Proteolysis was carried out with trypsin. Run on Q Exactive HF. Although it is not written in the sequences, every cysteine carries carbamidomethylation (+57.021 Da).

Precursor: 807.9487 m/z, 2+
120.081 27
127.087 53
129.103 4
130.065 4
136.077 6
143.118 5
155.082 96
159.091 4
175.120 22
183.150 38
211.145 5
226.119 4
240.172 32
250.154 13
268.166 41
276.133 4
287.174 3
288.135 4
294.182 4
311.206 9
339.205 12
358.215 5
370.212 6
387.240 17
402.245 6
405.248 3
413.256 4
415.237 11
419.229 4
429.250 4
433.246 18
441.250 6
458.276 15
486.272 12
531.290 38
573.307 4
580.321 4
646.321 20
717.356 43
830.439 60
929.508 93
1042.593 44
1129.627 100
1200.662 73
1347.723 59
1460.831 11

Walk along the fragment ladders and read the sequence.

Taking the precursor at m/z 807.9487 with its charge of 2+, we get a neutral mass of 1613.883 Da.

Series: y; read from: C-terminus; start: water plus a proton (19.018):
y1 175.120: +156.102 = R
y3 402.245: +227.125 = a gap (could be A + R, or L/I + N, or Q + V, in either order)
y4 531.290: +129.045 = E
y5 646.321: +115.031 = D
y6 717.356: +71.035 = A
y7 830.439: +113.083 = L/I
y8 929.508: +99.069 = V
y9 1042.593: +113.085 = L/I
y10 1129.627: +87.034 = S
y11 1200.662: +71.035 = A
y12 1347.723: +147.061 = F
Last y -> MH+ (whole peptide): 267.17 = residues left unassigned

With a proton (1.007) as the starting point, the b ladder from the N-terminus reads:
b2 155.082: +154.075 = a gap (could be G + P, in either order)
b3 268.166: +113.084 = L/I
b4 415.237: +147.071 = F
b5 486.272: +71.035 = A
b6 573.307: +87.035 = S

That gives [154.075]LFASLVLADE[227.125]R; these steps do not settle the rest. Each L may be isoleucine.

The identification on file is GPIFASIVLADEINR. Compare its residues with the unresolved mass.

154.075 = GP (calculated 154.074)
227.125 = IN (calculated 227.127)
Total: 1613.878 Da calculated, 1613.883 Da from the precursor.

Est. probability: 99%
Peak labels: 120.081 -> immonium F, 127.087 -> a2, 155.082 -> b2, 175.120 -> y1, 183.150 -> int(PI-CO), 211.145 -> int(PI), 240.172 -> a3, 250.154 -> b3-H2O, 268.166 -> b3, 358.215 -> int(PIF), 387.240 -> a4, 402.245 -> y3, 415.237 -> b4, 419.229 -> int(IFAS), 429.250 -> int(PIFA), 458.276 -> a5, 486.272 -> b5, 531.290 -> y4, 573.307 -> b6, 646.321 -> y5, 717.356 -> y6, 830.439 -> y7, 929.508 -> y8, 1042.593 -> y9, 1129.627 -> y10, 1200.662 -> y11, 1347.723 -> y12